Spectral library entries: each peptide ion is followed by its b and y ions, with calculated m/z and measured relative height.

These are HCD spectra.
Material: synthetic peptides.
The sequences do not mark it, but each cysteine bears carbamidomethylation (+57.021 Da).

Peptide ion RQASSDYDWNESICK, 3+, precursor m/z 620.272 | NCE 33
(147.113 13) [y1]
(222.122 1) [b4²⁺]
(285.167 5) [b2]
(307.143 50) [y2]
(323.151 1) [b6²⁺]
(356.204 7) [b3]
(420.228 12) [y3]
(443.236 8) [b4]
(462.196 1) [b8²⁺]
(468.716 1) [y7²⁺]
(507.260 25) [y4]
(530.268 10) [b5]
(555.236 3) [b9²⁺]
(612.257 1) [b10²⁺]
(636.302 21) [y5]
(645.295 100) [b6]
(676.779 3) [b11²⁺]
(750.345 38) [y6]
(808.358 17) [b7]
(923.385 96) [b8]
(936.424 14) [y7]
(1051.451 8) [y8]
(1109.465 6) [b9]

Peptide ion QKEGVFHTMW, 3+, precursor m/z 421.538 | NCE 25
(205.097 100) [y1]
(271.650 2) [b5²⁺]
(336.138 3) [y2]
(413.714 12) [b7²⁺]
(443.225 3) [b4]
(464.238 38) [b8²⁺]
(529.758 26) [b9²⁺]
(567.774 6) [y9²⁺]
(574.244 5) [y4]
(721.313 12) [y5]
(826.421 2) [b7]
(1006.445 2) [y8]

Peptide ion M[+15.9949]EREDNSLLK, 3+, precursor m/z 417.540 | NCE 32
(147.113 100) [y1]
(187.144 3) [y3²⁺]
(230.660 2) [y4²⁺]
(260.197 64) [y2]
(339.132 4) [b5²⁺]
(373.281 15) [y3]
(396.153 3) [b6²⁺]
(433.186 3) [b3]
(439.669 2) [b7²⁺]
(460.313 25) [y4]
(487.767 9) [y8²⁺]
(552.288 14) [y9²⁺]
(562.229 1) [b4]
(574.356 9) [y5]
(677.256 10) [b5]
(689.383 2) [y6]
(791.299 6) [b6]
(818.425 1) [y7]
(878.331 8) [b7]
(991.415 3) [b8]

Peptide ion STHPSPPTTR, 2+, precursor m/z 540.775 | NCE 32
(175.119 2) [y1]
(276.167 1) [y2]
(286.164 4) [y5²⁺]
(304.145 1) [b6²⁺]
(326.146 24) [b3]
(378.206 6) [y7²⁺]
(423.199 1) [b4]
(446.735 20) [y8²⁺]
(474.267 1) [y4]
(497.259 1) [y9²⁺]
(510.231 2) [b5]
(571.320 9) [y5]
(658.352 7) [y6]
(755.405 100) [y7]
(892.464 2) [y8]

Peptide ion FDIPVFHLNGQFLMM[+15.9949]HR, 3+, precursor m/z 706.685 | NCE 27
(175.119 4) [y1]
(263.103 30) [b2]
(295.631 1) [y4²⁺]
(312.178 1) [y2]
(352.173 2) [y5²⁺]
(376.187 8) [b3]
(425.707 2) [y6²⁺]
(459.213 3) [y3]
(473.239 1) [b4]
(518.247 1) [y8²⁺]
(572.308 3) [b5]
(575.268 1) [y9²⁺]
(590.254 6) [y4]
(631.810 3) [y10²⁺]
(634.825 1) [b11²⁺]
(700.340 8) [y11²⁺]
(703.338 6) [y5]
(773.874 11) [y12²⁺]
(823.408 8) [y13²⁺]
(830.421 1) [b14²⁺]
(850.406 5) [y6]
(871.935 100) [y14²⁺]
(928.477 10) [y15²⁺]
(985.990 5) [y16²⁺]
(1035.486 2) [y8]
(1149.529 3) [y9]
(1262.613 1) [y10]

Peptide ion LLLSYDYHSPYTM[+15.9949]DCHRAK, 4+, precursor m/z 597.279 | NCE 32
(147.113 18) [y1]
(227.175 100) [b2]
(336.174 27) [y5²⁺]
(374.251 7) [y3]
(511.310 9) [y4]
(517.729 6) [y8²⁺]
(561.245 22) [y13³⁺]
(599.261 6) [y9²⁺]
(599.587 14) [y14³⁺]
(647.787 34) [y10²⁺]
(653.942 25) [y15³⁺]
(671.341 31) [y5]
(682.953 70) [y16³⁺]
(691.303 73) [y11²⁺]
(720.647 49) [y17³⁺]
(747.335 7) [b18³⁺]
(759.832 46) [y12²⁺]
(786.368 25) [y6]
(841.364 33) [y13²⁺]
(898.878 38) [y14²⁺]
(933.403 13) [y7]
(980.409 25) [y15²⁺]
(1023.925 47) [y16²⁺]
(1034.451 10) [y8]
(1080.467 6) [y17²⁺]
(1294.567 27) [y10]
(1381.599 13) [y11]

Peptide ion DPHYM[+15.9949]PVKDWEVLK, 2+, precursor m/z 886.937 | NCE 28
(147.113 2) [y1]
(260.197 6) [y2]
(350.146 4) [b3]
(359.265 3) [y3]
(674.387 3) [y5]
(712.368 4) [y11²⁺]
(757.343 3) [b12²⁺]
(780.898 37) [y12²⁺]
(813.885 3) [b13²⁺]
(829.424 100) [y13²⁺]
(984.461 4) [b8]
(1099.488 3) [b9]
(1113.630 8) [y9]
(1260.666 3) [y10]
(1423.729 7) [y11]

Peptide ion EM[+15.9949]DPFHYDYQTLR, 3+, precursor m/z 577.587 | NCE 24
(175.119 5) [y1]
(195.129 1) [y3²⁺]
(259.158 4) [y4²⁺]
(277.085 5) [b2]
(288.203 6) [y2]
(340.690 6) [y5²⁺]
(387.150 2) [b6²⁺]
(389.251 36) [y3]
(392.112 2) [b3]
(398.203 1) [y6²⁺]
(468.681 1) [b7²⁺]
(479.735 2) [y7²⁺]
(517.309 28) [y4]
(526.195 1) [b8²⁺]
(548.265 22) [y8²⁺]
(607.727 1) [b9²⁺]
(621.799 13) [y9²⁺]
(636.233 1) [b5]
(670.325 100) [y10²⁺]
(671.756 1) [b10²⁺]
(680.373 13) [y5]
(722.280 1) [b11²⁺]
(727.839 77) [y11²⁺]
(773.292 1) [b6]
(795.400 7) [y6]
(801.356 4) [y12²⁺]
(936.356 1) [b7]
(958.463 7) [y7]
(1051.383 1) [b8]
(1095.522 2) [y8]
(1214.446 1) [b9]
(1242.590 1) [y9]

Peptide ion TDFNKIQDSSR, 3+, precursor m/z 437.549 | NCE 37
(175.119 21) [y1]
(217.082 21) [b2]
(262.151 7) [y2]
(349.183 68) [y3]
(364.150 1) [b3]
(417.227 15) [y7²⁺]
(464.210 35) [y4]
(474.249 5) [y8²⁺]
(478.193 1) [b4]
(547.783 2) [y9²⁺]
(592.269 100) [y5]
(605.297 2) [y10²⁺]
(606.288 1) [b5]
(705.353 92) [y6]
(719.372 1) [b6]
(833.448 24) [y7]
(947.490 9) [y8]